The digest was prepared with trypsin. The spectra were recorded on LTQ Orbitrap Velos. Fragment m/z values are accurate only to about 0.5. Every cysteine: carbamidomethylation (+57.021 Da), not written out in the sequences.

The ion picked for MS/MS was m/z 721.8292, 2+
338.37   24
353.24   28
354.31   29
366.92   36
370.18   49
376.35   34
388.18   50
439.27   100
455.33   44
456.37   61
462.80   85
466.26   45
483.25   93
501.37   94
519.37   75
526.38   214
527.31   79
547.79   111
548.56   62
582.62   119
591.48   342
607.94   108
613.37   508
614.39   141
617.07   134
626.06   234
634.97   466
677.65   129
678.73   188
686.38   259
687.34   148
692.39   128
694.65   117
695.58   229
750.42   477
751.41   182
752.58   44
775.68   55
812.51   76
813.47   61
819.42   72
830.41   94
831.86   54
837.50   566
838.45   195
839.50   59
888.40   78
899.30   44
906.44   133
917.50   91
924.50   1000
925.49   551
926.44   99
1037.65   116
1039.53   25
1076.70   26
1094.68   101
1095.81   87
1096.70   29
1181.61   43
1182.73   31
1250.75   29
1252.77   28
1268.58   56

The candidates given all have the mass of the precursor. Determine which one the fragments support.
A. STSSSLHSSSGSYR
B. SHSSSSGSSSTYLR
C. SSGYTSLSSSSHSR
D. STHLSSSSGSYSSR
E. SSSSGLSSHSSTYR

(E)

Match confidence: 0.99
What each peak is: [(338.37, "y2+"), (388.18, "b5-H2O+"), (439.27, "y3+"), (462.80, "y8++"), (501.37, "b6-H2O+"), (519.37, "b6+"), (526.38, "y4+"), (527.31, "y4+ M+1"), (547.79, "y10++"), (591.48, "y11++"), (613.37, "y5+"), (614.39, "y5+ M+1"), (626.06, "y12-H2O++ or b13-H2O++"), (634.97, "y12++ or b13++"), (678.73, "y13++"), (750.42, "y6+"), (751.41, "y6+ M+1"), (812.51, "b9-H2O+"), (819.42, "y7-H2O+"), (830.41, "b9+"), (837.50, "y7+"), (838.45, "y7+ M+1"), (906.44, "y8-H2O+"), (917.50, "b10+"), (924.50, "y8+"), (925.49, "y8+ M+1"), (1037.65, "y9+"), (1076.70, "y10-H2O+"), (1094.68, "y10+"), (1095.81, "y10+ M+1"), (1181.61, "y11+"), (1182.73, "y11+ M+1")]